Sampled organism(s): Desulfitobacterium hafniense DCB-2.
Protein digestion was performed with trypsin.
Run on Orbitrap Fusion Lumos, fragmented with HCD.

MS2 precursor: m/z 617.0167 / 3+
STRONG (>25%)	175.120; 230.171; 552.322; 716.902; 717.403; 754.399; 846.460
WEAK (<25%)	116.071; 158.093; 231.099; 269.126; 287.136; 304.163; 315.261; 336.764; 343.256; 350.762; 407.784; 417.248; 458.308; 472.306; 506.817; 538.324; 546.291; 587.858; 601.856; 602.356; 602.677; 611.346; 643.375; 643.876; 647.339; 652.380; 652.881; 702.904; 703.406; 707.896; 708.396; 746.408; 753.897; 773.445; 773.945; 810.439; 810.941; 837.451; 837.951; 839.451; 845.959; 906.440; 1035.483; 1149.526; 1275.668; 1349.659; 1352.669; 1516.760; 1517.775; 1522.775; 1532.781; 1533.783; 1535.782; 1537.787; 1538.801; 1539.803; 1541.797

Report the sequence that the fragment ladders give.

The neutral mass calculated from the precursor m/z 617.0167 and charge 3+ is 1848.028 Da.

Here is the y series, read from the C-terminus and starting from water plus a proton (19.018):
y1 175.120: +156.102 = R
y2 304.163: +129.043 = E
y3 417.248: +113.085 = L/I
y4 546.291: +129.043 = E
y5 647.339: +101.048 = T
y6 746.408: +99.069 = V
y7 906.440: +160.032 = C(+57.02)
y8 1035.483: +129.043 = E
y9 1149.526: +114.043 = N
Difference between MH+ and the last y ion: 699.51 = perhaps K(+229.16) + L/I, after taking off the terminal +229.16 (order unknown)

Together the steps give [699.51 Da]NEC(cam)VTELER, with each open stretch written as its mass. Mass does not tell L from I, so L stands for either.

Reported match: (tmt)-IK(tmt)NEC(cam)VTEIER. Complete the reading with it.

699.51 = (tmt)-IK(tmt) (calculated 699.505)
Its calculated mass is 1848.018 Da, and the precursor gives 1848.028.

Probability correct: 0.99
Interpreted peaks:
175.120,y1
304.163,y2
417.248,y3
546.291,y4
647.339,y5
746.408,y6
906.440,y7
1035.483,y8
1149.526,y9
753.897,y10²⁺
343.256,b1
350.762,b2²⁺
407.784,b3²⁺
472.306,b4²⁺
552.322,b5²⁺
601.856,b6²⁺
652.380,b7²⁺
716.902,b8²⁺
773.445,b9²⁺
158.093,y1-NH3
287.136,y2-NH3
643.375,b7-H2O²⁺
707.896,b8-H2O²⁺
315.261,a1
611.346,p-NH3³⁺
231.099,int(TE)
230.171,whole tag
602.356,b6²⁺ 13C
643.876,b7-H2O²⁺ 13C
652.881,b7²⁺ 13C
708.396,b8-H2O²⁺ 13C
717.403,b8²⁺ 13C